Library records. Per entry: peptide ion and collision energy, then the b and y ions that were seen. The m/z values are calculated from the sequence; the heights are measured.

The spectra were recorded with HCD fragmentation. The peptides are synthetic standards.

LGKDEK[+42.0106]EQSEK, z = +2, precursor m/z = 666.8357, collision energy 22
BEGIN PEAKS
> 147.113/22 "y_1+"
> 276.155/13 "y_2+"
> 299.208/30 "b_3+"
> 363.187/25 "y_3+"
> 414.235/30 "b_4+"
> 491.246/24 "y_4+"
> 543.277/20 "b_5+"
> 581.783/100 "y_9++"
> 593.783/5 "b_10++"
> 610.294/80 "y_10++"
> 620.289/19 "y_5+"
> 713.383/20 "b_6+"
> 790.394/30 "y_6+"
> 842.425/23 "b_7+"
> 919.437/28 "y_7+"
> 970.484/11 "b_8+"
> 1034.464/62 "y_8+"
> 1186.559/20 "b_10+"
END PEAKS

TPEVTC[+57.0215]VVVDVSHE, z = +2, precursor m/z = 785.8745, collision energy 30
BEGIN PEAKS
> 148.060/28 "y_1+"
> 199.108/47 "b_2+"
> 285.119/54 "y_2+"
> 328.150/100 "b_3+"
> 372.151/48 "y_3+"
> 427.219/52 "b_4+"
> 471.220/28 "y_4+"
> 528.266/20 "b_5+"
> 586.247/42 "y_5+"
> 685.315/47 "y_6+"
> 735.351/40 "y_13++"
> 784.384/49 "y_7+"
> 787.365/18 "b_7+"
> 883.452/29 "y_8+"
> 886.434/22 "b_8+"
> 1043.483/39 "y_9+"
> 1100.529/11 "b_10+"
> 1144.530/91 "y_10+"
> 1243.599/29 "y_11+"
> 1372.641/21 "y_12+"
END PEAKS

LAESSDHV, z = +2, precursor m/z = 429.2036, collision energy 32
BEGIN PEAKS
> 118.086/3 "y_1+"
> 185.128/76 "b_2+"
> 255.145/84 "y_2+"
> 272.622/1 "y_5++"
> 314.171/4 "b_3+"
> 370.172/23 "y_3+"
> 457.204/28 "y_4+"
> 544.236/65 "y_5+"
> 673.279/86 "y_6+"
> 744.316/100 "y_7+"
END PEAKS

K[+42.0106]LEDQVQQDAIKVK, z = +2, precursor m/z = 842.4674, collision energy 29
BEGIN PEAKS
> 246.181/28 "y_2+"
> 284.197/77 "b_2+"
> 374.276/72 "y_3+"
> 413.239/52 "b_3+"
> 528.266/28 "b_4+"
> 558.397/21 "y_5+"
> 656.325/17 "b_5+"
> 700.873/26 "y_12++"
> 801.483/27 "y_7+"
> 929.541/47 "y_8+"
> 1028.610/20 "y_9+"
> 1156.668/21 "y_10+"
> 1271.695/51 "y_11+"
> 1400.738/100 "y_12+"
END PEAKS

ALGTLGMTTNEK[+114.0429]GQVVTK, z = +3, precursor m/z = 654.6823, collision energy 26
BEGIN PEAKS
> 147.113/5 "y_1+"
> 185.128/22 "b_2+"
> 242.150/6 "b_3+"
> 248.160/12 "y_2+"
> 343.198/8 "b_4+"
> 347.229/9 "y_3+"
> 437.261/3 "y_7++"
> 446.297/5 "y_4+"
> 456.282/3 "b_5+"
> 501.783/2 "y_8++"
> 558.804/3 "y_9++"
> 609.328/4 "y_10++"
> 631.377/17 "y_6+"
> 659.852/9 "y_11++"
> 725.372/9 "y_12++"
> 745.391/5 "b_8+"
> 753.883/47 "y_13++"
> 810.425/29 "y_14++"
> 846.439/1 "b_9+"
> 860.949/13 "y_15++"
> 873.515/8 "y_7+"
> 889.459/100 "y_16++"
> 946.001/2 "y_17++"
> 1002.558/5 "y_8+"
> 1116.601/6 "y_9+"
> 1217.648/6 "y_10+"
> 1318.696/7 "y_11+"
END PEAKS

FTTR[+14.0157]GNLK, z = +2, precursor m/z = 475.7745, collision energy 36
BEGIN PEAKS
> 147.113/74 "y_1+"
> 216.134/5 "y_4++"
> 249.123/12 "b_2+"
> 260.197/12 "y_2+"
> 350.171/4 "b_3+"
> 402.240/21 "y_7++"
> 431.261/16 "y_4+"
> 520.288/10 "b_4+"
> 577.309/4 "b_5+"
> 691.352/100 "b_6+"
> 702.426/38 "y_6+"
> 803.473/45 "y_7+"
> 804.436/30 "b_7+"
END PEAKS

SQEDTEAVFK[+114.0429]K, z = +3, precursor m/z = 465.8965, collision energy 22
BEGIN PEAKS
> 147.113/4 "y_1+"
> 216.098/21 "b_2+"
> 268.663/9 "y_3++"
> 318.197/15 "y_4++"
> 345.140/4 "b_3+"
> 353.716/7 "y_5++"
> 389.251/15 "y_2+"
> 460.167/3 "b_4+"
> 468.761/3 "y_7++"
> 526.275/3 "y_8++"
> 536.319/100 "y_3+"
> 561.215/11 "b_5+"
> 590.796/20 "y_9++"
> 635.388/35 "y_4+"
> 654.825/1 "y_10++"
> 690.258/21 "b_6+"
> 706.425/23 "y_5+"
> 761.295/31 "b_7+"
> 835.467/3 "y_6+"
> 860.363/3 "b_8+"
> 936.515/1 "y_7+"
END PEAKS

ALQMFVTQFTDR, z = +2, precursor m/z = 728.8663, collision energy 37
BEGIN PEAKS
> 175.119/53 "y_1+"
> 185.128/19 "b_2+"
> 290.146/6 "y_2+"
> 313.187/22 "b_3+"
> 391.194/6 "y_3+"
> 444.228/4 "b_4+"
> 538.262/16 "y_4+"
> 666.321/10 "y_5+"
> 767.368/100 "y_6+"
> 866.437/54 "y_7+"
> 1013.505/51 "y_8+"
> 1144.546/39 "y_9+"
> 1272.604/9 "y_10+"
END PEAKS

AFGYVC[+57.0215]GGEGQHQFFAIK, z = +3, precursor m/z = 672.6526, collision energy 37
BEGIN PEAKS
> 147.113/83 "y_1+"
> 219.113/100 "b_2+"
> 260.197/46 "y_2+"
> 276.134/83 "b_3+"
> 331.234/33 "y_3+"
> 439.198/6 "b_4+"
> 445.748/5 "y_7++"
> 478.302/23 "y_4+"
> 538.288/6 "y_9++"
> 625.371/23 "y_5+"
> 659.831/21 "y_12++"
> 739.846/29 "y_13++"
> 753.429/18 "y_6+"
> 789.380/9 "y_14++"
> 843.362/2 "b_15++"
> 890.488/24 "y_7+"
> 1075.568/16 "y_9+"
> 1204.611/3 "y_10+"
> 1261.632/7 "y_11+"
> 1318.654/21 "y_12+"
> 1478.685/8 "y_13+"
> 1538.648/2 "b_14+"
END PEAKS

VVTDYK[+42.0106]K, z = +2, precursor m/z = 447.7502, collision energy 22
BEGIN PEAKS
> 147.113/1 "y_1+"
> 199.144/33 "b_2+"
> 300.192/2 "b_3+"
> 317.218/2 "y_2+"
> 348.682/4 "y_5++"
> 398.216/2 "y_6++"
> 480.282/5 "y_3+"
> 595.309/6 "y_4+"
> 696.356/100 "y_5+"
> 795.425/9 "y_6+"
END PEAKS

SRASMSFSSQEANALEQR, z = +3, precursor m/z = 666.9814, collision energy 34
BEGIN PEAKS
> 158.092/14 "b_3++"
> 175.119/86 "y_1+"
> 303.178/67 "y_2+"
> 427.695/12 "b_8++"
> 432.220/50 "y_3+"
> 533.250/29 "b_5+"
> 545.304/64 "y_4+"
> 616.341/52 "y_5+"
> 620.282/64 "b_6+"
> 727.820/14 "b_14++"
> 730.384/83 "y_6+"
> 767.350/71 "b_7+"
> 801.421/100 "y_7+"
> 854.383/50 "b_8+"
> 930.464/67 "y_8+"
> 941.415/21 "b_9+"
> 1058.522/26 "y_9+"
> 1069.473/21 "b_10+"
> 1198.516/19 "b_11+"
> 1232.587/10 "y_11+"
END PEAKS

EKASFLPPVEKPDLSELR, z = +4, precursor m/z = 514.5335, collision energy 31
BEGIN PEAKS
> 175.119/7 "y_1+"
> 258.145/9 "b_2+"
> 288.203/16 "y_2+"
> 329.182/1 "b_3+"
> 387.213/4 "b_7++"
> 415.224/6 "y_7++"
> 417.246/3 "y_3+"
> 428.238/21 "y_11+++"
> 460.589/80 "y_12+++"
> 479.272/7 "y_8++"
> 504.278/10 "y_4+"
> 543.793/5 "y_9++"
> 563.282/12 "b_5+"
> 576.317/2 "y_15+++"
> 593.327/12 "y_10++"
> 617.362/15 "y_5+"
> 641.854/100 "y_11++"
> 676.366/18 "b_6+"
> 690.380/76 "y_12++"
> 732.389/5 "y_6+"
> 829.441/62 "y_7+"
> 957.536/10 "y_8+"
> 1086.579/14 "y_9+"
> 1185.647/3 "y_10+"
> 1282.700/2 "y_11+"
END PEAKS